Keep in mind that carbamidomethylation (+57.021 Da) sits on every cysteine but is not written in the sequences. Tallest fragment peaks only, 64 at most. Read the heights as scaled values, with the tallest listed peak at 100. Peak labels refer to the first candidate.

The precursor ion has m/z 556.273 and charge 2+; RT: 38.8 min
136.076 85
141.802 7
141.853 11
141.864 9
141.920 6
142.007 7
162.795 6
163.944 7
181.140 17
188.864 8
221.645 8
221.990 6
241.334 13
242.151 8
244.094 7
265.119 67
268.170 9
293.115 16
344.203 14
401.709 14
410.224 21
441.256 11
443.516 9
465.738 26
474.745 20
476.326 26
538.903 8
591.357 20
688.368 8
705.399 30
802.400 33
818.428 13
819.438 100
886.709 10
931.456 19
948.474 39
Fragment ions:
* 181.140 = y1 +R[+6.0201]
* 344.203 = y2 +Y
* 476.326 = y3 +K[+4.0251]
* 591.357 = y4 +D
* 705.399 = y5 +N
* 819.438 = y6 +N
* 410.224 = y6++
* 948.474 = y7 +E
* 474.745 = y7++
* 293.115 = b2 +YE
* 688.368 = y5-NH3
* 401.709 = y6-NH3++
* 931.456 = y7-NH3
* 465.738 = y7-H2O++
* 265.119 = a2
* 244.094 = int EN
* 136.076 = immonium Y
ID: YENNDK[+4.0251]YR[+6.0201]
Posterior probability: 99%
Chemical formula: C41[13C]6H64[2H]4N14O17 | Calculated monoisotopic mass: 1110.5339 Da | Matched intensity: 74% | Backbone bonds with an ion: 7 of 7 | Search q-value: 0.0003 | Taxon: Homo sapiens | Stretches of unproven order: none

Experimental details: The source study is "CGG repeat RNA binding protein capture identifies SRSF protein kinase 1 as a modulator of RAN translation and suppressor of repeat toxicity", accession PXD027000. The specimen is from Homo sapiens. Experimental condition: strain: HEK293T; material: cells; extract: FLAG pull-down of PP7-tagged RNA. Protease: trypsin. The peptide ions were fragmented by HCD; the mass spectrometer was Orbitrap Fusion.